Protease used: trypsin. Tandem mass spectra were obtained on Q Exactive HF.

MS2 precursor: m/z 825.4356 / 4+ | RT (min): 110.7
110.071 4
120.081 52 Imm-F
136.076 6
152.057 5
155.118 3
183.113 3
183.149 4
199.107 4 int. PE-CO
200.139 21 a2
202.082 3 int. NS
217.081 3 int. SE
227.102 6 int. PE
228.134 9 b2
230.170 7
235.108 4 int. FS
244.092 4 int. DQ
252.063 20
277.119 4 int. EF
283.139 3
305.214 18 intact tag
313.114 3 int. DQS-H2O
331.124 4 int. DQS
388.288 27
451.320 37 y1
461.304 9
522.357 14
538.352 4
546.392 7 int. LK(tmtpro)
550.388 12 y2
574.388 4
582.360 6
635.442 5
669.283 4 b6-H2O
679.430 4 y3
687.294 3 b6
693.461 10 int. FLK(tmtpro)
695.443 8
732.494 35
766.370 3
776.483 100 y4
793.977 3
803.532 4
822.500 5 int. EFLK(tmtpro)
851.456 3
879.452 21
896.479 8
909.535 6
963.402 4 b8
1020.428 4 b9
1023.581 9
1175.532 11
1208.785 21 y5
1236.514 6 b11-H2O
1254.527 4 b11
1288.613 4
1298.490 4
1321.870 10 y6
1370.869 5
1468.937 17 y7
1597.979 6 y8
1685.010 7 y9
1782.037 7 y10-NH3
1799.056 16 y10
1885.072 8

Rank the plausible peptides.
NIDQSEFEGFSFVNSEFLK(tmtpro)PEVK(tmtpro)
Estimated probability: 0.99

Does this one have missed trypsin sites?
Missed cleavages: none.

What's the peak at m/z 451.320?
m/z 451.320 corresponds to y1, i.e. the last residue (K), charge 1+.

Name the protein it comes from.
Protein kinase C beta type (Prkcb1, A6I8X6), residues 521 to 543; it is shared, with other genes numbering 2.